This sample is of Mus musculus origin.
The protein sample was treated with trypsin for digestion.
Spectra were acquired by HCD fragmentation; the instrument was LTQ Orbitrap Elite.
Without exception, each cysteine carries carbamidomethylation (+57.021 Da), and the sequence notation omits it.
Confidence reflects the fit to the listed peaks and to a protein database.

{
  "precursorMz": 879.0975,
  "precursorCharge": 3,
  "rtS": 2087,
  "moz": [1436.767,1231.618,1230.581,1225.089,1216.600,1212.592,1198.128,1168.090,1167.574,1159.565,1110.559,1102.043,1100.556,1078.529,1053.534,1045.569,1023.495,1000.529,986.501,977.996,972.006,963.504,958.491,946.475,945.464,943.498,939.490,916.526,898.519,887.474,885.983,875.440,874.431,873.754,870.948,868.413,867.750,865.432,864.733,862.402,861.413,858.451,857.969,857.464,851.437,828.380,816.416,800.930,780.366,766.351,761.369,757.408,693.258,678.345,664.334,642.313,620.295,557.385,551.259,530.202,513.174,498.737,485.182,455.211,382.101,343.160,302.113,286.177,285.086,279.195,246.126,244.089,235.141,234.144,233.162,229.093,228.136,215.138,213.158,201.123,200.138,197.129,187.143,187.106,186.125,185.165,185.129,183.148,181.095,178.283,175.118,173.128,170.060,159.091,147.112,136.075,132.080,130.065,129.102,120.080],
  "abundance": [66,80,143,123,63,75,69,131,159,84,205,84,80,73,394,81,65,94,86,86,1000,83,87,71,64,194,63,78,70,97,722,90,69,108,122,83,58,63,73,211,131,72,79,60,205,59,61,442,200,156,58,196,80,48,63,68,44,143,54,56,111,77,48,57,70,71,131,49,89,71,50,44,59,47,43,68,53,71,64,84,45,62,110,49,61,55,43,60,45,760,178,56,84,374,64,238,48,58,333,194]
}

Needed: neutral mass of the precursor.
First m/z − 1.00728, then × 3: 2634.271 Da.

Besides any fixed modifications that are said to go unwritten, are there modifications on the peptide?
No, nothing to report.

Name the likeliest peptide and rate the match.
WDNNYGDGISPMAWIGSVDILRR
Probability: 99%

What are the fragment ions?
175.118 y1, 557.385 y4, 279.195 y4^2, 757.408 y13^2, 800.930 y14^2, 857.464 y15^2, 885.983 y16^2, 943.498 y17^2, 972.006 y18^2, 1053.534 y19^2, 1110.559 y20^2, 1167.574 y21^2, 1225.089 y22^2, 302.113 b2, 530.202 b4, 693.258 b5, 898.519 y8-17, 963.504 y18-17^2, 1102.043 y20-17^2, 1216.600 y22-17^2, 513.174 b4-17, 173.128 int. IS-28, 187.106 int. SV, 201.123 int. IS, 229.093 int. NN, 343.160 int. GDGI, 136.075 imm Y, 159.091 imm W, 857.969 y15^2+i

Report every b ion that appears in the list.
b2, b4 and b5.

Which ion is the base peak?
m/z 972.006, ion y18^2, the last 18 residues (GDGISPMAWIGSVDILRR), charge 2+.

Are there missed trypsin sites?
The sequence shows 1: after R22.